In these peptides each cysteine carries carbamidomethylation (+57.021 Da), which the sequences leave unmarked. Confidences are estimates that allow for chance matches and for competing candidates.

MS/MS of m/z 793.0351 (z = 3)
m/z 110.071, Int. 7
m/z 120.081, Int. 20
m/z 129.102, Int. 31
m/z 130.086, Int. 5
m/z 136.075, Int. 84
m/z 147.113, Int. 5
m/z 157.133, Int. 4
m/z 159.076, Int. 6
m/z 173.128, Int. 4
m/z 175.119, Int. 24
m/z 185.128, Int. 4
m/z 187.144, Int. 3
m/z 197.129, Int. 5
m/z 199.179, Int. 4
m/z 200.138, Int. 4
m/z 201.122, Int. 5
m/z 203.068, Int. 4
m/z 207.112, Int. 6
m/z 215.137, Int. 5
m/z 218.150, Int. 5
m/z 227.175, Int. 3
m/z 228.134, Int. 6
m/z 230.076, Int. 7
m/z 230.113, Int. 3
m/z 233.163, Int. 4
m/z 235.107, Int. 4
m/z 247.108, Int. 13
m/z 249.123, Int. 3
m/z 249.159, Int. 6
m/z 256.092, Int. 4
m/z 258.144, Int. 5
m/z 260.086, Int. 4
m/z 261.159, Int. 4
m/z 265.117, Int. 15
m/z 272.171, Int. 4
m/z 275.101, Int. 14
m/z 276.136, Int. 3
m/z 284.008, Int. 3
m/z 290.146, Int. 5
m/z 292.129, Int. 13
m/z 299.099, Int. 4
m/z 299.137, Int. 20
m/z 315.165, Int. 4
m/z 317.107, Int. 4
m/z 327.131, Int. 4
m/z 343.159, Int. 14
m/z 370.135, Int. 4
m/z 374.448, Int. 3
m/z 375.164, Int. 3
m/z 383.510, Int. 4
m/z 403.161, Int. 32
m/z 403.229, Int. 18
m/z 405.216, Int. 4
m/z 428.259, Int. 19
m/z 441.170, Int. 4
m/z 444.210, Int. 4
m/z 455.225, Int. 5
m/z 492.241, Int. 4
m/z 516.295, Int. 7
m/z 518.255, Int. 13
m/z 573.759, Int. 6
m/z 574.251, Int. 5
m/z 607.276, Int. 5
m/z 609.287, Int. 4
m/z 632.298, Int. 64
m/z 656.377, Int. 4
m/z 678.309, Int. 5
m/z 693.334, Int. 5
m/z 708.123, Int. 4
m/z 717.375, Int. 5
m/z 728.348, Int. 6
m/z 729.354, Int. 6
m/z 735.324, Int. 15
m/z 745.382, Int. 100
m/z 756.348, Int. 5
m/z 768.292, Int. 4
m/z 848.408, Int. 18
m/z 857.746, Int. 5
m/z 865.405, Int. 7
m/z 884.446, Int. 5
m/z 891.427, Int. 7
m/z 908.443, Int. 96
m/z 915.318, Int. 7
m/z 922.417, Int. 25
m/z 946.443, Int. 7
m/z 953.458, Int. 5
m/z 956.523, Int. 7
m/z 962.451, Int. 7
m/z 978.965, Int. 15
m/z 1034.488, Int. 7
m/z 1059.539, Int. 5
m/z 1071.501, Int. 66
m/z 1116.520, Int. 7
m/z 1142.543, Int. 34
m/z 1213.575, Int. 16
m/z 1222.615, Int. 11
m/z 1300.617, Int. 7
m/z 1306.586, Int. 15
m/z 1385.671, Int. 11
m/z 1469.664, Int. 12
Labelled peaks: Y immonium = 136.075, internal-AS = 159.076, y1 = 175.119, internal-LN-CO = 200.138, internal-AY-CO = 207.112, internal-LN = 228.134, internal-ND = 230.076, internal-SAA = 230.113, internal-AY = 235.107, y2 = 290.146, internal-YQ = 292.129, internal-NDS-H2O = 299.099, internal-YY-CO = 299.137, internal-NDS = 317.107, internal-YY = 327.131, internal-LND = 343.159, y3 = 403.229, y4 = 518.255, b10-H2O²⁺ = 573.759, b10-NH3²⁺ = 574.251, b5 = 607.276, b11-H2O²⁺ = 609.287, y5 = 632.298, y6-NH3 = 728.348, b13²⁺ = 735.324, y6 = 745.382, y13-H2O²⁺ = 756.348, y7-NH3 = 891.427, y7 = 908.443, b8 = 962.451, y8 = 1071.501, y9 = 1142.543, y10 = 1213.575, y11 = 1300.617, b12 = 1306.586, b13 = 1469.664
Sequences that fit:
  RASEYQLNDSAAYYLNDLDR - confident, 99%
PTMs: none
Chemical formula: C102H153N29O37
Mass error: -6.2 ppm
Source protein: Guanine nucleotide-binding protein G(t) subunit alpha-3 (GNAT3, A8MTJ3)
Neutral mass: 2376.083 Da

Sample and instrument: Sample species: Homo sapiens. How were the ions fragmented? By HCD.